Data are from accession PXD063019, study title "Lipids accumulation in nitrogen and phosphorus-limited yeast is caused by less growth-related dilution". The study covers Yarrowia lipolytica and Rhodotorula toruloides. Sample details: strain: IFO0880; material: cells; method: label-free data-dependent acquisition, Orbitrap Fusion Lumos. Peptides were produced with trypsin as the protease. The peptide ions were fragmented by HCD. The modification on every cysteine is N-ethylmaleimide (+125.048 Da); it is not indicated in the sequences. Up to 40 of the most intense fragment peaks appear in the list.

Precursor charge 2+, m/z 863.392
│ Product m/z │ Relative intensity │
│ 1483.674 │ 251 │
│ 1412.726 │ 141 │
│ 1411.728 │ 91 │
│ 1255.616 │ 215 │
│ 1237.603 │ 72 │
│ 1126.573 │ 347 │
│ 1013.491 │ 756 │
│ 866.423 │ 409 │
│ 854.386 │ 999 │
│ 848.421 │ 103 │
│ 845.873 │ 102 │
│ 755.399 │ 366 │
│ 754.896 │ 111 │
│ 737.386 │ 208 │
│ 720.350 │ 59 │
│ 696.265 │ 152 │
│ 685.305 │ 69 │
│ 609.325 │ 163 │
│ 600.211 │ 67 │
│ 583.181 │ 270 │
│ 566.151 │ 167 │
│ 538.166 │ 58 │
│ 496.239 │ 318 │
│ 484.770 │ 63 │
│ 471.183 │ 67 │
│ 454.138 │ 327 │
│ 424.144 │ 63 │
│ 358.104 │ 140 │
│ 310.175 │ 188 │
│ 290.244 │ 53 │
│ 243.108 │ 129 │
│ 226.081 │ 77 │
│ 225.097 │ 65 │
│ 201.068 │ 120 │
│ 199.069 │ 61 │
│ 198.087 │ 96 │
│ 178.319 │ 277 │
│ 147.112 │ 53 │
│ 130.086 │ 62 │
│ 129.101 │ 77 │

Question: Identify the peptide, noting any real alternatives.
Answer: QNCELFEQLGEYK
Confidence: 99%

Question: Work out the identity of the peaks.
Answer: 854.386: parent-H2O(2+) | 1013.491: y8 | 866.423: y7 | 1126.573: y9 | 454.138: b3-NH3 | 496.239: y4 | 583.181: b4-NH3 | 1483.674: y11 | 1255.616: y10 | 737.386: y6 | 310.175: y2 | 609.325: y5 | 696.265: b5-NH3 | 358.104: internal CE | 243.108: b2 | 848.421: y7-H2O | 129.101: y1-H2O | 226.081: b2-NH3 | 1237.603: y10-H2O | 600.211: b4 | 225.097: b2-H2O | 130.086: y1-NH3 | 720.350: y6-NH3 | 147.112: y1

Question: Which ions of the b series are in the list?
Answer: b2 and b4.

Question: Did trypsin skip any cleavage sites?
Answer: None were missed.

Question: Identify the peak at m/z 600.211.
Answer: What appears at m/z 600.211 is b4, namely the first 4 residues (QNCE), charge 1+.

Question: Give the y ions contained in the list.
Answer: y1, y2, y4, y5, y6, y7, y8, y9, y10 and y11.